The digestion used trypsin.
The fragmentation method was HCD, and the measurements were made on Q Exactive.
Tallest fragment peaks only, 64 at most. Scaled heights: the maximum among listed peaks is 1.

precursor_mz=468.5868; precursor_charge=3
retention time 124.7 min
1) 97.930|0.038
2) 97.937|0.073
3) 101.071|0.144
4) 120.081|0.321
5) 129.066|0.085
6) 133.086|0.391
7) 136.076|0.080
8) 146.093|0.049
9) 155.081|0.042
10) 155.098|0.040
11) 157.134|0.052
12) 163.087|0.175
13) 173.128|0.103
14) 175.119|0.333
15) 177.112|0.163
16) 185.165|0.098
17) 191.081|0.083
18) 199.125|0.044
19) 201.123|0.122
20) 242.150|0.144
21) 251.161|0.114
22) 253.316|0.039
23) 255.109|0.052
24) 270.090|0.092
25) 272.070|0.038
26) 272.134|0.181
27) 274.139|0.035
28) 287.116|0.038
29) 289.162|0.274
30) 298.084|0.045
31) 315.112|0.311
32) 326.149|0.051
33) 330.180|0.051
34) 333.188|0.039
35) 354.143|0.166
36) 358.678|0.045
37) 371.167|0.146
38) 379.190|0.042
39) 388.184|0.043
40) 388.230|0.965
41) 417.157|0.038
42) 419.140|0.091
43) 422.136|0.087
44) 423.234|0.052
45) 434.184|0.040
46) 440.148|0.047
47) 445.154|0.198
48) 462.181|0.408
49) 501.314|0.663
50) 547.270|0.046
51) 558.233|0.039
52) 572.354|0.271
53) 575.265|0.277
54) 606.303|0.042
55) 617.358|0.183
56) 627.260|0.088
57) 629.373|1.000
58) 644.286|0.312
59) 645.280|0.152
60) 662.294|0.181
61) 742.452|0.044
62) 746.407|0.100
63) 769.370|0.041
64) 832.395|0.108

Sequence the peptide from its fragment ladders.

The precursor m/z of 468.5868 at charge 3+ translates to a neutral mass of 1402.739 Da.

Start at 19.018 (water plus a proton) and follow the y series from the C-terminus:
y1 175.119: +156.101 = R
y2 289.162: +114.043 = N
y3 388.230: +99.068 = V
y4 501.314: +113.084 = L/I
y5 572.354: +71.040 = A
y6 629.373: +57.019 = G
y7 742.452: +113.079 = L/I
MH+ - last y ion: 661.29 = an unread stretch

b series, read from the N-terminus, beginning at a proton (1.007):
b? 155.081: +154.074 = a gap that could be G + P
b? 315.112: +160.031 = C(+57.02)
b? 462.181: +147.069 = F
b? 575.265: +113.084 = L/I
b? 662.294: +87.029 = S
b? 832.395: +170.101 = a gap that could be A + V, or G + L/I

Sequence with mass gaps: {154.074}C(+57.02)FLSLGALVNR. L stands for leucine or isoleucine, which have the same mass.

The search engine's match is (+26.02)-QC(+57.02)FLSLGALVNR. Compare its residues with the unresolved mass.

- (+26.02)-Q: calculated 154.074, observed 154.074
Its calculated mass is 1402.739 Da, and the precursor gives 1402.739.

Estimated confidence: 0.90
Interpreted peaks: 175.119: y1, 289.162: y2, 388.230: y3, 501.314: y4, 251.161: y4²⁺, 572.354: y5, 629.373: y6, 742.452: y7, 155.081: b1, 315.112: b2, 462.181: b3, 575.265: b4, 662.294: b5, 832.395: b7, 272.134: y2-NH3, 298.084: b2-NH3, 445.154: b3-NH3, 558.233: b4-NH3, 644.286: b5-H2O, 287.116: a2, 434.184: a3, 547.270: a4, 129.066: internal GA, 173.128: internal LS-CO, 201.123: internal LS, 242.150: internal LGA, 101.071: Q immonium, 120.081: F immonium